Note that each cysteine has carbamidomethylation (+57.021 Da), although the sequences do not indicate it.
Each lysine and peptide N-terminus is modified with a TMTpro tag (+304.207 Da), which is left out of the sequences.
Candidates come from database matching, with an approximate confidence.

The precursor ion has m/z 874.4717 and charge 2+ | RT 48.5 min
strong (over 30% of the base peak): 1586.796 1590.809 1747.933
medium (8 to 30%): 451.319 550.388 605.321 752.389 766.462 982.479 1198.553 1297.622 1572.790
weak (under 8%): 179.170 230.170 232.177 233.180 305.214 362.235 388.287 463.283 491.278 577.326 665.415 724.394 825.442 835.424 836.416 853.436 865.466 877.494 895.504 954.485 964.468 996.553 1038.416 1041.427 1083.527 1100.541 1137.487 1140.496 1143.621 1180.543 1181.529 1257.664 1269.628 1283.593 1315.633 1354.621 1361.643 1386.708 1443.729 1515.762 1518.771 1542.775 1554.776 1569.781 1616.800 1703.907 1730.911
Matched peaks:
- y1, 451.319
- y2, 550.388
- y3, 665.415
- y4, 766.462
- y5, 895.504
- y6, 996.553
- y7, 1143.621
- y8, 1257.664
- y9, 1386.708
- b1, 362.235
- b2, 491.278
- b3, 605.321
- b4, 752.389
- b5, 853.436
- b6, 982.479
- b7, 1083.527
- b8, 1198.553
- b9, 1297.622
- y5-H2O, 877.494
- b5-H2O, 835.424
- b5-NH3, 836.416
- b6-H2O, 964.468
- b8-H2O, 1180.543
- b8-NH3, 1181.529
- a2, 463.283
- a3, 577.326
- a4, 724.394
- a5, 825.442
- a6, 954.485
- a9, 1269.628
- precursor-H2O^2+, 865.466
- precursor, 1747.933
- whole tag, 305.214
Best candidate: GENFTETDVK (confidence 0.99)
Precursor error: +0.2 ppm; Bond coverage: 9 of 9; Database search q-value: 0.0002

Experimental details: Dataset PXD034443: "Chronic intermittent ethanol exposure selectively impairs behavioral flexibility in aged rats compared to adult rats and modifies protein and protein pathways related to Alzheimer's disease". Source species: Rattus norvegicus. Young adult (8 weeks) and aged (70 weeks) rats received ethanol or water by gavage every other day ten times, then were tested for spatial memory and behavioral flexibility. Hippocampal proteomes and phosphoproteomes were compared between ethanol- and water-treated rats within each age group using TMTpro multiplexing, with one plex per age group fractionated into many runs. Sample conditions: material: hippocampus; time: aged (70 weeks old at start); tmt mix: ethanol gavage and water gavage rats; fraction: 16. Peptides were produced with trypsin as the protease. Acquisition instrument: Q Exactive HF.